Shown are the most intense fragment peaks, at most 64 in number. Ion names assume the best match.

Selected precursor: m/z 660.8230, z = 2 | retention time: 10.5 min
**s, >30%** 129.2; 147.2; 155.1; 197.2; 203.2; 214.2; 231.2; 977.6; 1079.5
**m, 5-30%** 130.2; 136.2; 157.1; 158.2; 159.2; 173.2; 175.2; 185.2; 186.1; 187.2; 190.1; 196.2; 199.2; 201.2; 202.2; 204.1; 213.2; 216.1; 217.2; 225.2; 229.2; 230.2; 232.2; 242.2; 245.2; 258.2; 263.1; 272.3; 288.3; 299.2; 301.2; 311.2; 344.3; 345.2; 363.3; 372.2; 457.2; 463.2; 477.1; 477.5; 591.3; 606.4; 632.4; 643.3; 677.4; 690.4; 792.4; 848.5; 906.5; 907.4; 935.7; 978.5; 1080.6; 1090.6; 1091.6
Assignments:
| m/z | ion |
|---|---|
| 157.1 | y1-H2O |
| 175.2 | y1 |
| 214.2 | a2 |
| 225.2 | b2-NH3 |
| 242.2 | b2 |
| 288.3 | y2 |
| 299.2 | b3 |
| 632.4 | y5 |
| 848.5 | y7 |
| 935.7 | y8 |
| 1079.5 | y10 |
| 1080.6 | y10 13C |
Call: QLGSSTDSQELR (0.90)
Molecular formula: C52H89N17O23
Error: -0.2 ppm
Share of listed intensity explained: 18%
Bonds covered: 7 of 11
Precursor neutral mass: 1319.631 Da
Residues whose order the peaks leave open: Q1-L2, T6-D7, S8-E10

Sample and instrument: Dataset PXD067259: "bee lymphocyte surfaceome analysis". The sample is from Apis mellifera. Experimental condition: material: hemocytes; extract: cell-surface tryptic shaving peptides. The sample was digested using trypsin. The measurements used Orbitrap Exploris 240 as the mass spectrometer and HCD for fragmentation. Fragments were measured at unit resolution, so match them within 0.5 m/z.